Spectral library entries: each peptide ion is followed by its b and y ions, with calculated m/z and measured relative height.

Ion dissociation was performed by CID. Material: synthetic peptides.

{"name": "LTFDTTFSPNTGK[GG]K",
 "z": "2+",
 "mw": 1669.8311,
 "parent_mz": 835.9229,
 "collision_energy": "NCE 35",
 "data": [[1524.73, 10, "b13"], [1456.71, 4, "y12"], [1309.64, 10, "y11"], [1225.57, 2, "b11"], [1194.61, 25, "y10"], [1124.53, 2, "b10"], [1093.56, 42, "y9"], [992.52, 70, "y8"], [913.43, 9, "b8"], [845.45, 83, "y7"], [826.40, 21, "b7"], [779.38, 17, "y13++"], [762.87, 5, "b13++"], [758.42, 100, "y6"], [728.86, 36, "y12++"], [679.33, 7, "b6"], [661.36, 21, "y5"], [655.32, 6, "y11++"], [597.81, 8, "y10++"], [578.28, 7, "b5"], [547.32, 12, "y4"], [496.76, 2, "y8++"], [477.23, 9, "b4"], [446.27, 9, "y3"], [389.25, 4, "y2"]]}

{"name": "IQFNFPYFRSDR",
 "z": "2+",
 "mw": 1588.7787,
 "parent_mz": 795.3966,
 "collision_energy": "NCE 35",
 "data": [[1415.67, 100, "b11"], [1348.64, 7, "y10"], [1300.65, 1, "b10"], [1213.62, 8, "b9"], [1201.57, 3, "y9"], [1087.53, 9, "y8"], [1057.51, 3, "b8"], [940.46, 16, "y7"], [910.45, 3, "b7"], [843.41, 4, "y6"], [747.38, 6, "b6"], [738.85, 35, "y11++"], [708.34, 6, "b11++"], [680.35, 4, "y5"], [674.83, 46, "y10++"], [650.83, 10, "b10++"], [650.33, 12, "b5"], [607.31, 2, "b9++"], [601.29, 16, "y9++"], [544.27, 24, "y8++"], [533.28, 4, "y4"], [503.26, 13, "b4"], [470.74, 10, "y7++"], [422.21, 4, "y6++"], [389.22, 11, "b3"], [377.18, 7, "y3"], [290.15, 1, "y2"], [242.15, 11, "b2"]]}

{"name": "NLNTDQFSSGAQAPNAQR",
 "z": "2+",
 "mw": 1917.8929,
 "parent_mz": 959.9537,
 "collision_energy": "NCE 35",
 "data": [[1744.79, 3, "b17"], [1616.73, 3, "b16"], [1577.73, 4, "y15"], [1545.69, 2, "b15"], [1476.68, 5, "y14"], [1361.66, 9, "y13"], [1334.60, 32, "b13"], [1263.56, 19, "b12"], [1233.60, 17, "y12"], [1135.50, 8, "b11"], [1086.53, 35, "y11"], [1064.46, 2, "b10"], [1007.44, 3, "b9"], [999.50, 21, "y10"], [920.41, 6, "b8"], [912.46, 21, "y9"], [902.93, 9, "y17++"], [855.44, 9, "y8"], [846.39, 13, "y16++"], [833.38, 10, "b7"], [789.37, 3, "y15++"], [784.41, 25, "y7"], [686.31, 3, "b6"], [656.35, 61, "y6"], [585.31, 100, "y5"], [558.25, 3, "b5"], [488.26, 1, "y4"], [443.22, 2, "b4"], [374.21, 3, "y3"], [303.18, 2, "y2"]]}

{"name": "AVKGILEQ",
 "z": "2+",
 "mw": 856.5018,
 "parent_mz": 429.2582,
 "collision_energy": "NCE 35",
 "data": [[786.47, 2, "y7"], [711.44, 95, "b7"], [687.40, 100, "y6"], [582.40, 62, "b6"], [559.31, 31, "y5"], [502.29, 3, "y4"], [469.31, 67, "b5"], [393.74, 6, "y7++"], [389.20, 58, "y3"], [356.23, 7, "b4"], [344.21, 2, "y6++"], [299.21, 10, "b3"], [276.12, 22, "y2"], [171.11, 26, "b2"], [147.08, 40, "y1"]]}

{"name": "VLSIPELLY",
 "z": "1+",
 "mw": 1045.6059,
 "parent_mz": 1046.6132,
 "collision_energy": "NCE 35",
 "data": [[865.54, 11, "b8"], [834.46, 4, "y7"], [752.46, 13, "b7"], [747.43, 7, "y6"], [639.37, 5, "b6"], [634.34, 100, "y5"], [408.25, 2, "y3"]]}

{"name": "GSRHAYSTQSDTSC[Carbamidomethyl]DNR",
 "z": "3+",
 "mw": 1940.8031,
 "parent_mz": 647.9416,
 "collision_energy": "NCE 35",
 "data": [[1270.50, 4, "y11"], [1190.52, 3, "b11"], [1183.46, 1, "y10"], [1082.42, 9, "y9"], [988.46, 7, "b9"], [954.36, 61, "y8"], [899.38, 2, "y15++"], [884.35, 7, "b16++"], [867.33, 33, "y7"], [860.40, 14, "b8"], [827.33, 61, "b15++"], [769.82, 9, "b14++"], [759.35, 10, "b7"], [752.30, 43, "y6"], [717.28, 7, "y12++"], [689.80, 9, "b13++"], [672.32, 27, "b6"], [651.25, 3, "y5"], [635.75, 100, "y11++"], [595.76, 82, "b11++"], [592.24, 11, "y10++"], [564.22, 23, "y4"], [541.71, 11, "y9++"], [538.25, 35, "b10++"], [509.26, 16, "b5"], [494.73, 66, "b9++"], [477.68, 5, "y8++"], [438.22, 6, "b4"], [434.17, 1, "y7++"], [430.70, 9, "b8++"], [404.19, 7, "y3"], [380.18, 11, "b7++"], [336.66, 16, "b6++"], [301.16, 1, "b3"], [289.16, 26, "y2"], [282.61, 1, "y4++"], [255.13, 2, "b5++"]]}

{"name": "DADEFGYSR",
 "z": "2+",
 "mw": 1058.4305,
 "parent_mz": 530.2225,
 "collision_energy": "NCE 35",
 "data": [[885.33, 6, "b8"], [873.37, 50, "y7"], [798.29, 21, "b7"], [758.35, 29, "y6"], [635.23, 9, "b6"], [629.30, 100, "y5"], [578.21, 47, "b5"], [482.24, 100, "y4"], [472.71, 13, "y8++"], [437.19, 10, "y7++"], [431.14, 40, "b4"], [425.21, 19, "y3"], [302.10, 19, "b3"], [262.15, 23, "y2"], [187.07, 12, "b2"], [175.12, 5, "y1"]]}

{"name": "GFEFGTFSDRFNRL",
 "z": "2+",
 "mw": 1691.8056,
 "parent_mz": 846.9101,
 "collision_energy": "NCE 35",
 "data": [[1405.62, 7, "b12"], [1144.51, 11, "b10"], [988.40, 15, "b9"], [820.44, 4, "y6"], [818.40, 15, "y13++"], [786.35, 7, "b7"], [781.36, 93, "b13++"], [744.87, 11, "y12++"], [705.42, 78, "y5"], [680.34, 100, "y11++"], [639.28, 11, "b6"], [606.81, 7, "y10++"], [549.31, 11, "y4"], [527.78, 7, "y8++"], [402.25, 4, "y3"], [334.14, 7, "b3"]]}